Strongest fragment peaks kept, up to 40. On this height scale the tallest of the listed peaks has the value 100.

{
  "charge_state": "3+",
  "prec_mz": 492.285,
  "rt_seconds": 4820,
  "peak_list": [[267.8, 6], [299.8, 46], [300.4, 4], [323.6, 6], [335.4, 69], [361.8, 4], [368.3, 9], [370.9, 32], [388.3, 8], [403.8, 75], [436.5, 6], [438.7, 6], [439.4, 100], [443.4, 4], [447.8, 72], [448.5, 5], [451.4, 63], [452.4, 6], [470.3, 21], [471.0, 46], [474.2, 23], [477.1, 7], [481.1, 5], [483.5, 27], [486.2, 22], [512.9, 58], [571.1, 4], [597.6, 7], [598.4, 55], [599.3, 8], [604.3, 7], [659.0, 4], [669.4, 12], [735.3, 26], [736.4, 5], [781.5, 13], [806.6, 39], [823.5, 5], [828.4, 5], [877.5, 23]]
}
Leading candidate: (tmtpro)-LWMAAM(ox)K(tmtpro) 99%
Modifications: a TMTpro tag on the N-terminus, oxidation on M6 and a TMTpro tag on K7
Formula: C55[13C]14H113N11[15N]4O15S2
Matched intensity: 66%
Cleavages seen: 5 of 6
Protein: Glutathione S-transferase omega-1 (GSTO1, P78417)
Position in protein: 201-207
Organism: Homo sapiens
Order not shown by the fragments: L1-W2
Interpreted peaks:
451.4  y1
598.4  y2
299.8  y2++
669.4  y3
335.4  y3++
370.9  y4++
436.5  y5++
604.3  b2
735.3  b3
368.3  b3++
403.8  b4++
877.5  b5
439.4  b5++
512.9  b6++
486.2  prec-H2O+++
452.4  y1 13C
599.3  y2 13C
736.4  b3 13C

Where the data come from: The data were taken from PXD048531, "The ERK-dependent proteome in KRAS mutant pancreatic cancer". Source organism: Homo sapiens. Sample conditions: material: cultured cells; health: pancreatic ductal adenocarcinoma (KRAS mutant); extract: total peptides (global proteome); multiplexed conditions: SCH772984 1 uM vs vehicle (DMSO), 1 h and 24 h; fraction: 16. For digestion, trypsin was used. Recorded with CID fragmentation (instrument: Orbitrap Fusion Lumos). Fragments were measured at unit resolution, so match them within 0.5 m/z.